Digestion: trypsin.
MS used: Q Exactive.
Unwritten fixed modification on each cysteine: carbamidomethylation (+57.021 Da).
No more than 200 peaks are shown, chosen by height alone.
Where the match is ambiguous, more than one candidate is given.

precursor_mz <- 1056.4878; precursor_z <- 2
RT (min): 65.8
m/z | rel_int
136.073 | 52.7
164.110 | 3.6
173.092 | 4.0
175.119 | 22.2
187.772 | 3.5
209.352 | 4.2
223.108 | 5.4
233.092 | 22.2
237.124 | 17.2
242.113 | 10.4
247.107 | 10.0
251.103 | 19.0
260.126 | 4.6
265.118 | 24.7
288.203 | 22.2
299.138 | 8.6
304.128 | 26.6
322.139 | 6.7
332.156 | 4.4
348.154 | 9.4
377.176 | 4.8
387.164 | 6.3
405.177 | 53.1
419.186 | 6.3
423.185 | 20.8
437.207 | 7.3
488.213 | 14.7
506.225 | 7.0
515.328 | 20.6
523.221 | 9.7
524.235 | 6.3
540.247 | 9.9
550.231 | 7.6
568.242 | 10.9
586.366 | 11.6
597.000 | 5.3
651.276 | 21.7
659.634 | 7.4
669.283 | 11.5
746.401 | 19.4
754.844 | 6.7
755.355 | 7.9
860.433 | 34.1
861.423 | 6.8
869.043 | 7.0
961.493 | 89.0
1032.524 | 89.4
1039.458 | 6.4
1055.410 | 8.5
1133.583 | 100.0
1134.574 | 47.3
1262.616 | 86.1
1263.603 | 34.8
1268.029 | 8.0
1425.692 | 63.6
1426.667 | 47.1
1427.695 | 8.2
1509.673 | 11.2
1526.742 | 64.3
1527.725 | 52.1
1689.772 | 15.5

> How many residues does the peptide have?
The peptide has 18 residues.

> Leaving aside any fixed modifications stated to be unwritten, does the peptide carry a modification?
No modification to report.

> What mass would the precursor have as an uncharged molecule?
2110.961 Da, i.e. (m/z − 1.00728) × 2.

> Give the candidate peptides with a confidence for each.
YSATYTYETATNCANLLR
Assignment confidence: almost certain

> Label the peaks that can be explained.
175.119: y1
288.203: y2
515.328: y4
586.366: y5
746.401: y6
860.433: y7
961.493: y8
1032.524: y9
1133.583: y10
1262.616: y11
1425.692: y12
1526.742: y13
1689.772: y14
251.103: b2
322.139: b3
423.185: b4
1509.673: y13-NH3
755.355: y13-NH3²⁺
233.092: b2-H2O
304.128: b3-H2O
405.177: b4-H2O
568.242: b5-H2O
669.283: b6-H2O
223.108: a2
173.092: internal AT
237.124: internal TY-CO
242.113: internal SAT-H2O
247.107: internal TY-H2O
260.126: internal SAT
265.118: internal TY
136.073: Y immonium

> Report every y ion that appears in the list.
y1, y2, y4, y5, y6, y7, y8, y9, y10, y11, y12, y13 and y14.

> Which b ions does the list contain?
b2, b3 and b4.